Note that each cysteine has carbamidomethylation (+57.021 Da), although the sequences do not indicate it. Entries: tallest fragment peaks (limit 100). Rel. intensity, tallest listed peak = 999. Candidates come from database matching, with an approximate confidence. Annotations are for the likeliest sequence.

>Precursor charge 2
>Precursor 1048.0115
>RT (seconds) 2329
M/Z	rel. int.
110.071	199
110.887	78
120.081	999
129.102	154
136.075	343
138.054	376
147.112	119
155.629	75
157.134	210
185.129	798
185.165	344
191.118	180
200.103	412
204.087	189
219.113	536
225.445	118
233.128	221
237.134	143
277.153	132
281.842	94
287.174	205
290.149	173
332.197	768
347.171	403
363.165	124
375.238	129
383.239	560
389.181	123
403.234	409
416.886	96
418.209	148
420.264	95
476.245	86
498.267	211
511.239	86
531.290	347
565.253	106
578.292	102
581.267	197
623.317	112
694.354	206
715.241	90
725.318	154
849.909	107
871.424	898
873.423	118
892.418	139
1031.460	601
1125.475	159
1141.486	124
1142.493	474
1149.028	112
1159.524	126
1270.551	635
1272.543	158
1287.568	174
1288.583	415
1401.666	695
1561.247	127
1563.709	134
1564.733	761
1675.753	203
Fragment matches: [(110.07, "imm H"), (120.08, "imm F"), (129.10, "y1-H2O"), (136.08, "imm Y"), (147.11, "y1"), (157.13, "a2"), (185.13, "b2"), (191.12, "internal-AF-CO"), (200.10, "internal-AQ"), (219.11, "internal-AF"), (237.13, "internal-HV"), (277.15, "internal-YL"), (290.15, "internal-AFA"), (332.20, "b3"), (347.17, "internal-FAQ"), (363.17, "internal-AQY"), (375.24, "a4"), (383.24, "y3"), (403.23, "b4"), (418.21, "internal-AFAQ"), (498.27, "y4"), (531.29, "b5"), (694.35, "b6"), (871.42, "y7"), (1031.46, "y8"), (1142.49, "y9-NH3"), (1159.52, "y9"), (1270.55, "y10-NH3"), (1287.57, "y10"), (1563.71, "y12")]
Ranked matches:
* IAFAQYLQQCPFEDHVK at M+1 (confidence 0.90)
Theoretical neutral mass: 2093.0040 Da
Bond coverage: 12 of 16
Protein match: Albumin (ALB, P02768)
Residues: 49-65
Taxon: Homo sapiens
Measured neutral mass: 2094.008 Da (M+1 peak)

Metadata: Sample from Homo sapiens. The sample: material: urine; clinical group: healthy; extract: protein fraction (ultrafiltration retentate, digested); fraction: fraction 7-9; method: LC-MS/MS, Q Exactive. Ions fragmented via HCD.